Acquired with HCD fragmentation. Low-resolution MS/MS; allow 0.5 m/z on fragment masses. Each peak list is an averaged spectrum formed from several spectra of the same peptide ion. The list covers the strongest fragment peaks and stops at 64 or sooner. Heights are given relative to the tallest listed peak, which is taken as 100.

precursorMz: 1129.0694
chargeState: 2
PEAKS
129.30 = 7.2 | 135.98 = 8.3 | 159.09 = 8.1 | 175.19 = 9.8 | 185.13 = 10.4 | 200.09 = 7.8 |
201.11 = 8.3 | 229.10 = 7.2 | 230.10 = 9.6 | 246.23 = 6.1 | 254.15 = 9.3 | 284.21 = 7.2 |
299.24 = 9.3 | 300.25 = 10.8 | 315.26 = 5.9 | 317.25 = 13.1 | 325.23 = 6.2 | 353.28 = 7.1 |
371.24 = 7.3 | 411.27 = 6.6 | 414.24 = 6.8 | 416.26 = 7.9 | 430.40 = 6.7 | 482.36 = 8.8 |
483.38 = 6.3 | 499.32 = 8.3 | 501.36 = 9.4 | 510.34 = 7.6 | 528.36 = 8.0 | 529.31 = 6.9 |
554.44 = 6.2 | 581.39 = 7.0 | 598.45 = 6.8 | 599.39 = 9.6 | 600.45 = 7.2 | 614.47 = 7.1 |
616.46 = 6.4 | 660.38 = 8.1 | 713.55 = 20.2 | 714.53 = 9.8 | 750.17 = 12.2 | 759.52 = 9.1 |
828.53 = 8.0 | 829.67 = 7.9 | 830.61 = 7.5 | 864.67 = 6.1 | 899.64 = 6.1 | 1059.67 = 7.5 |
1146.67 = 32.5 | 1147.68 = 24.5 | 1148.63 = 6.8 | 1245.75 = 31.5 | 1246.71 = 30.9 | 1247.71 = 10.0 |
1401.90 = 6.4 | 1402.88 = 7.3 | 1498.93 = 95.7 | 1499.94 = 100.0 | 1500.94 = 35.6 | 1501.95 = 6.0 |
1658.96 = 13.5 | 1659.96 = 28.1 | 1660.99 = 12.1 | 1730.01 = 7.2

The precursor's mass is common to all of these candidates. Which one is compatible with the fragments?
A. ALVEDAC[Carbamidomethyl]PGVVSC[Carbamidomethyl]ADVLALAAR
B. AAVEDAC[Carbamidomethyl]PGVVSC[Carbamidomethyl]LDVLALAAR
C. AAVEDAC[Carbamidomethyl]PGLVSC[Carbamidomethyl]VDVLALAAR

A; ALVEDAC[Carbamidomethyl]PGVVSC[Carbamidomethyl]ADVLALAAR.

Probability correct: 0.99
Peak identities:
mz,ion
175.19,y1
246.23,y2
317.25,y3
430.40,y4
501.36,y5
614.47,y6
713.55,y7
828.53,y8
899.64,y9
1059.67,y10
1146.67,y11
1245.75,y12
1401.90,y14
1498.93,y15
750.17,y15 2+
1658.96,y16
1730.01,y17
185.13,b2
284.21,b3
528.36,b5
599.39,b6
759.52,b7
299.24,y3-H2O
300.25,y3-NH3
510.34,b5-H2O
581.39,b6-H2O
714.53,y7 M+1
1147.68,y11 M+1
1246.71,y12 M+1
1499.94,y15 M+1